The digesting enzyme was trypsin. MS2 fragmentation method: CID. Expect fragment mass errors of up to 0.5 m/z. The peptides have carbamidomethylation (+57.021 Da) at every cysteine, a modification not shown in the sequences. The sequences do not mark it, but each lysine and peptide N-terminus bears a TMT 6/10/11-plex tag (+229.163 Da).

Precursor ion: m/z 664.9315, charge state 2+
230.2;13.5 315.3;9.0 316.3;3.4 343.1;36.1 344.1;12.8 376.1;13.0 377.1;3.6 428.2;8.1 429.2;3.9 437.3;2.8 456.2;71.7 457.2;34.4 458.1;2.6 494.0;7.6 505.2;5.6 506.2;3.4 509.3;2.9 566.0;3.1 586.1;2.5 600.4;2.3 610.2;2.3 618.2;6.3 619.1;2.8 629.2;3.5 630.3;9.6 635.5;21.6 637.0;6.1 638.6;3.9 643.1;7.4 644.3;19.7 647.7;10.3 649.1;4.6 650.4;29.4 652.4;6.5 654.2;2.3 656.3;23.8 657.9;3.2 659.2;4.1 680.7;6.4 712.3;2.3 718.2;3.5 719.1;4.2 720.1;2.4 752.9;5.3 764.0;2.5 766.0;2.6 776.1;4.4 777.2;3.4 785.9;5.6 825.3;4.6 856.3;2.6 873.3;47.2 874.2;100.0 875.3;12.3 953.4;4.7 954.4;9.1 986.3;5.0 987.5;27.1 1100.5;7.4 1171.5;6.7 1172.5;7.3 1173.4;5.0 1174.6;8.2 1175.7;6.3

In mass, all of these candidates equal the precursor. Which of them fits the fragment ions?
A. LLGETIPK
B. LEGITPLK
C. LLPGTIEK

C fits best. Matches (b and y ions) = 11 for A, 8 for B and 13 for C.

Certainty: 99%
Matched peaks:
376.1 → y1
505.2 → y2
618.2 → y3
873.3 → y6
437.3 → y6 2+
343.1 → b1
456.2 → b2
610.2 → b4
953.4 → b7
315.3 → a1
428.2 → a2
377.1 → y1 isotope
619.1 → y3 isotope